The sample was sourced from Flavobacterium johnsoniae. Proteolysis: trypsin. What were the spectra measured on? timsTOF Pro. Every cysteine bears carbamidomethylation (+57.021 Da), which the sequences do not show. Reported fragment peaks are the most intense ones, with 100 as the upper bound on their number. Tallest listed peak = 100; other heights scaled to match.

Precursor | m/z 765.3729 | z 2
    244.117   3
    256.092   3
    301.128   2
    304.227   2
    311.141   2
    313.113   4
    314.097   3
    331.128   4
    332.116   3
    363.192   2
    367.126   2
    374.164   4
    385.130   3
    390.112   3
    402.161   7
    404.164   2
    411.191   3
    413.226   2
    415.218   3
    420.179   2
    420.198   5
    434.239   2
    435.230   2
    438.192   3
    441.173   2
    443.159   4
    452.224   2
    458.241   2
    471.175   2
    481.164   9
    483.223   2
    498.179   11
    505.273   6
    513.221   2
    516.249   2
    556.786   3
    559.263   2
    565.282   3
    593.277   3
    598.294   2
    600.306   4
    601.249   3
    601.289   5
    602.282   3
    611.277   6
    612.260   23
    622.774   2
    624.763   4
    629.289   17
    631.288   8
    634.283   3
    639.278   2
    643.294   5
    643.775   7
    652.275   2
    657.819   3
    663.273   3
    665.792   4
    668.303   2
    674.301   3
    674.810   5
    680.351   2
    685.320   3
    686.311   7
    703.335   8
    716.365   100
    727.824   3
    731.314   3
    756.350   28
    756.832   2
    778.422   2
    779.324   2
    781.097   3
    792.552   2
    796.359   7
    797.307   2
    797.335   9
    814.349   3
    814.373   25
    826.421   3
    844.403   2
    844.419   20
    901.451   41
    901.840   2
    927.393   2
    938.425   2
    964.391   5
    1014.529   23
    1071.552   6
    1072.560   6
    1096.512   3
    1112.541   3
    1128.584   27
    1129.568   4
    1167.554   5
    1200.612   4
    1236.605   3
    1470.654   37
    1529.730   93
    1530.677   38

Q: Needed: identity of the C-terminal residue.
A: R (arginine).

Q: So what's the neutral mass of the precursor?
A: The calculation (m/z − 1.00728) × 2 returns 1528.731 Da.

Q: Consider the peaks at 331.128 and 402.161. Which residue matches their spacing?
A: The spacing comes out at 71.033. That corresponds to alanine (A), residue mass 71.037.

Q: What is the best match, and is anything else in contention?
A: TDNAGGLGQPNAASTR
How sure: almost certain

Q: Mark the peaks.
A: y3 = 363.192; y4 = 434.239; y5 = 505.273; y7 = 716.365; y8 = 844.419; y9 = 901.451; y10 = 1014.529; y11 = 1071.552; y12 = 1128.584; y13(2+) = 600.306; b3 = 331.128; b4 = 402.161; b7 = 629.289; b8 = 686.311; b9 = 814.373; b12 = 1096.512; b13 = 1167.554; y6-NH3 = 602.282; y8-H2O = 826.421; b3-H2O = 313.113; b3-NH3 = 314.097; b4-NH3 = 385.130; b5-H2O = 441.173; b7-H2O = 611.277; b7-NH3 = 612.260; b8-H2O = 668.303; b9-H2O = 796.359; b9-NH3 = 797.335; p-H2O(2+) = 756.350; p = 1529.730; y11 iso1 = 1072.560